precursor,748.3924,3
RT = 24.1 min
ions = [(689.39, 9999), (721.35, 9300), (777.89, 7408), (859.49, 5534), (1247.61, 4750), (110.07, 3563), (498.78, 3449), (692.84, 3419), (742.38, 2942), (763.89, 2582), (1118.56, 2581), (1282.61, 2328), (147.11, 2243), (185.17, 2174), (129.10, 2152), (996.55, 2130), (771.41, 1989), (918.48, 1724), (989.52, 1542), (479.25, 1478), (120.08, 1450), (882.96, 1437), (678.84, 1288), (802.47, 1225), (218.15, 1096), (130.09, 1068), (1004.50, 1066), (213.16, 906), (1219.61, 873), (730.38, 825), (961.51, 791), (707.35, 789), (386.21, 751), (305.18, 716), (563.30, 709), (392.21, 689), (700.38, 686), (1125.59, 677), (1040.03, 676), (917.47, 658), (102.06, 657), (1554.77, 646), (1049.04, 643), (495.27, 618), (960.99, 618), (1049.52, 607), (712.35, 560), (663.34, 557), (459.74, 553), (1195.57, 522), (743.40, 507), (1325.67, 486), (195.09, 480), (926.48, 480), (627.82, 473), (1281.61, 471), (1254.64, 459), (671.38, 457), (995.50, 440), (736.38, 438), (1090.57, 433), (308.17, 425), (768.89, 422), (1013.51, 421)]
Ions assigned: 102.06 [imm. E], 110.07 [imm. H], 120.08 [imm. F], 129.10 [y1-H2O], 130.09 [y1-NH3], 147.11 [y1], 195.09 [HG internal], 218.15 [y2], 305.18 [y3], 308.17 [HGI internal], 386.21 [b7²⁺], 392.21 [y4], 459.74 [b8²⁺], 479.25 [y5], 495.27 [b9²⁺], 498.78 [y10²⁺], 563.30 [y11²⁺], 627.82 [y12²⁺], 663.34 [y13²⁺], 671.38 [y7-H2O], 689.39 [y7], 692.84 [b12²⁺], 700.38 [b6], 712.35 [b13-H2O²⁺], 721.35 [b13²⁺], 742.38 [precursor-H2O³⁺], 768.89 [b14-H2O²⁺], 771.41 [b7], 777.89 [b14²⁺], 802.47 [y8], 859.49 [y9], 882.96 [b16²⁺], 917.47 [b17-H2O²⁺], 918.48 [b8], 926.48 [b17²⁺], 960.99 [b18-H2O²⁺], 989.52 [b9], 996.55 [y10], 1004.50 [b19-H2O²⁺], 1013.51 [b19²⁺], 1049.04 [b20²⁺], 1090.57 [a10], 1118.56 [b10], 1125.59 [y11], 1219.61 [a11], 1247.61 [b11], 1254.64 [y12], 1325.67 [y13], 1554.77 [b14]
Call: SRTQLNAFAEEHGIPISSSAK
Match confidence: very strong, 99%
Modified residues: none | Elemental formula: C96H155N29O33 | Calculated monoisotopic mass: 2242.1342 Da | Bonds covered: 14 of 20 | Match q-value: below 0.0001 | Protein match: Argininosuccinate synthase (argG, P61522) | Protein positions: 153-173 | Organism: Nitratidesulfovibrio vulgaris | Precursor neutral mass: 2242.155 Da | Residues whose order the peaks leave open: S1-N6, P15-I16

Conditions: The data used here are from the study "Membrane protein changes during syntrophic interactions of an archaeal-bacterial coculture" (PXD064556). The study's record names Nitratidesulfovibrio vulgaris str. Hildenborough and Methanococcus maripaludis S2. Sample conditions: material: whole cells; medium: CCMA medium, anaerobic, 37 °C; time: stationary phase. Digestion enzyme: trypsin. MS2 spectra: HCD, acquired on Orbitrap Exploris 480.